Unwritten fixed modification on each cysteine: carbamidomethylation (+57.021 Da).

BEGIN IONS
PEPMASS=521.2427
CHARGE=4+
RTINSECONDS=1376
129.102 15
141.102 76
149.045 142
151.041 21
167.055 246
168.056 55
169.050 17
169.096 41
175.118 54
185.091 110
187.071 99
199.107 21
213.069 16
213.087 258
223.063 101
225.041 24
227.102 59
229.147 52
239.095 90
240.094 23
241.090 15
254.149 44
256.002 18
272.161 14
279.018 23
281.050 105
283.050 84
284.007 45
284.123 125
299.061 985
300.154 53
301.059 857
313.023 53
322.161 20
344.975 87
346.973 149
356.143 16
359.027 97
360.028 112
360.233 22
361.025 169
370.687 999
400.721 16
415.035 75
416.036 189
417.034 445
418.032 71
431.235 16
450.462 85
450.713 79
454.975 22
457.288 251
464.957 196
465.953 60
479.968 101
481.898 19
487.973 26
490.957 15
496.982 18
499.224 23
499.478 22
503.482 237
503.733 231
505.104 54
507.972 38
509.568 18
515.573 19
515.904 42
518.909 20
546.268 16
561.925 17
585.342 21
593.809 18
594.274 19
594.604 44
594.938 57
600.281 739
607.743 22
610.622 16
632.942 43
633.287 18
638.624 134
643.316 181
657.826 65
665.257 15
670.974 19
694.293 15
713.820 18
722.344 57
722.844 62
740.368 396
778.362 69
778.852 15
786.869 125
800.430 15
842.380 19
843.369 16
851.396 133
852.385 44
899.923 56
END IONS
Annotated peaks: 175.118 (y1 +R); 360.233 (y3 +GK); 457.288 (y4 +P); 229.147 (y4^2); 585.342 (y5 +Q); 800.430 (y7 +SQ); 400.721 (y7^2); 657.826 (y11^2); 722.344 (y12^2 +E); 481.898 (y12^3); 786.869 (y13^2 +E); 851.396 (y14^2 +E); 899.923 (y15^2 +P); 600.281 (y15^3); 450.462 (y15^4); 638.624 (y16^3 +D); 670.974 (y17^3 +P); 503.482 (y17^4); 169.096 (b2 +AP); 284.123 (b3 +D); 778.362 (y13-NH3^2); 842.380 (y14-H2O^2); 141.102 (a2); 356.143 (int. PEE); 450.713 (y15^4+i); 503.733 (y17^4+i); 722.844 (y12^2+i)
Best hit: APDPEEEENRDSQQPGKR - very strong, 99%
Mods: none | Molecular formula: C83H132N28O35 | Intensity explained: 27% | Protein: Fanconi anemia group E protein (FANCE, Q9HB96) | Residues: 183-200 | Precursor neutral mass: 2080.942 Da | Order taken from the database: E8-D11, S12-Q13, G16-K17

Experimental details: In terms of species, the sample is from Homo sapiens. Tandem mass spectra were obtained by HCD.